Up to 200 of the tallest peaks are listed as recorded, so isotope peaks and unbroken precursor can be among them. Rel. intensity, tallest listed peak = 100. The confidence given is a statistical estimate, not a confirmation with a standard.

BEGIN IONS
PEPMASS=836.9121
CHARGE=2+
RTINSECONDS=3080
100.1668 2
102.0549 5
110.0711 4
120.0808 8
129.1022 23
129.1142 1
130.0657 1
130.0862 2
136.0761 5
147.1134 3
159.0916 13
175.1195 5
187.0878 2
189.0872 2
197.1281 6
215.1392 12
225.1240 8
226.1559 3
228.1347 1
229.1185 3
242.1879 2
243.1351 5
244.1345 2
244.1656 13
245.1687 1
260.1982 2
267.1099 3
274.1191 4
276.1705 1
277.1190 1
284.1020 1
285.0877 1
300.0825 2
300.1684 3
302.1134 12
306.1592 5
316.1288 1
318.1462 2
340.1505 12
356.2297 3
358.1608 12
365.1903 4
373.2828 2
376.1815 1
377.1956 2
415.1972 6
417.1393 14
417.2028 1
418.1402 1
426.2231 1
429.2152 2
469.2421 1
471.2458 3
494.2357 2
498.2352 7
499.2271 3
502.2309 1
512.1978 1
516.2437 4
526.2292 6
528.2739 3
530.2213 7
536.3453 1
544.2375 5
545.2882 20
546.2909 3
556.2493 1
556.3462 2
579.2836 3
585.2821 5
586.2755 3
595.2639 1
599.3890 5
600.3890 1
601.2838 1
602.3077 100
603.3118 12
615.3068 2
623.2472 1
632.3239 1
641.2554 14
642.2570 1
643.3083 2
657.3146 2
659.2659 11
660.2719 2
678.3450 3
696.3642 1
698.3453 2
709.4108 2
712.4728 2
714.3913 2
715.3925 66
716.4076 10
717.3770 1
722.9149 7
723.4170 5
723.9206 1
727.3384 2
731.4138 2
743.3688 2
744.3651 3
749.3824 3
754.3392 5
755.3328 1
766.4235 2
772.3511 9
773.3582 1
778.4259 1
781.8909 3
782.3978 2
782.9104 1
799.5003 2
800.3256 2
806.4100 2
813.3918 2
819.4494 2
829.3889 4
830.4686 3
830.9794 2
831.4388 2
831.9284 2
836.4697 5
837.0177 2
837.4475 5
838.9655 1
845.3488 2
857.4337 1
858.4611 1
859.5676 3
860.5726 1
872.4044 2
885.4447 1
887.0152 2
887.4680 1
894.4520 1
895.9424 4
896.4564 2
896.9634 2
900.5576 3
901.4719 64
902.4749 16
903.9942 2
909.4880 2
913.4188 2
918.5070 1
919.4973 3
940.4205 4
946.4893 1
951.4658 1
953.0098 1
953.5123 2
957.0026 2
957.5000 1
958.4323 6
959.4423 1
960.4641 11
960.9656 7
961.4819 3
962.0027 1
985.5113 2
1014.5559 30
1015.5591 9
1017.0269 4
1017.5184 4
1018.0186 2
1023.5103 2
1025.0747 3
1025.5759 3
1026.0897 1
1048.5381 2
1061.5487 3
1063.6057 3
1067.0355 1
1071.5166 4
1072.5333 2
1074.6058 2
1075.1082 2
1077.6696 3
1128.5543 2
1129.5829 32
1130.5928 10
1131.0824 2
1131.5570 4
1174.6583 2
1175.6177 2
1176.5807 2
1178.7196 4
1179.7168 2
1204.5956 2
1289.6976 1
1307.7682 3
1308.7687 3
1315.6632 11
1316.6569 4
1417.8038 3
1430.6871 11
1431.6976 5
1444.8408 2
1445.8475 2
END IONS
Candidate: ELDWDLWLGPAAMR
Estimated probability: 99%
Modified residues: none | Formula: C77H113N19O21S | Monoisotopic mass: 1671.8079 Da | Precursor error: +1.0 ppm | Bonds covered: 11 of 13 | From protein: Oxidoreductase domain protein (Celly_1603, F0RA83) | Neutral mass: 1671.810 Da | Order taken from the database: E1-L2, P10-A11
Ions assigned: 175.1195 = y1+, 306.1592 = y2+, 377.1956 = y3+, 545.2882 = y5+, 602.3077 = y6+, 715.3925 = y7+, 901.4719 = y8+, 1014.5559 = y9+, 1129.5829 = y10+, 1315.6632 = y11+, 1430.6871 = y12+, 243.1351 = b2+, 358.1608 = b3+, 544.2375 = b4+, 659.2659 = b5+, 772.3511 = b6+, 958.4323 = b7+, 1071.5166 = b8+, 585.2821 = y6-NH3+, 225.1240 = b2-H2O+, 340.1505 = b3-H2O+, 526.2292 = b4-H2O+, 641.2554 = b5-H2O+, 754.3392 = b6-H2O+, 940.4205 = b7-H2O+, 102.0549 = a1+, 215.1392 = a2+, 516.2437 = a4+, 229.1185 = int(LD), 274.1191 = int(DW-CO), 300.1684 = int(LW), 302.1134 = int(DW), 415.1972 = int(LDW), 417.1393 = int(DWD), 530.2213 = int(LDWD), 129.1142 = immonium R, 159.0916 = immonium W, 418.1402 = int(DWD) iso1, 546.2909 = y5+ iso1, 603.3118 = y6+ iso1, 642.2570 = b5-H2O+ iso1, 660.2719 = b5+ iso1, 773.3582 = b6+ iso1, 902.4749 = y8+ iso1, 959.4423 = b7+ iso1, 1015.5591 = y9+ iso1, 1130.5928 = y10+ iso1, 1316.6569 = y11+ iso1, 1431.6976 = y12+ iso1

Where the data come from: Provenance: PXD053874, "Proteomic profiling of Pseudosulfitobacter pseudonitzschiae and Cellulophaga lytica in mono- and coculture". The study covers Cellulophaga lytica and Pseudosulfitobacter pseudonitzschiae. Sample details: material: cells from agar colonies; medium: RMAR agar (1.2% agar). Protease used: trypsin. Fragmentation by HCD; spectra measured on Orbitrap Exploris 480.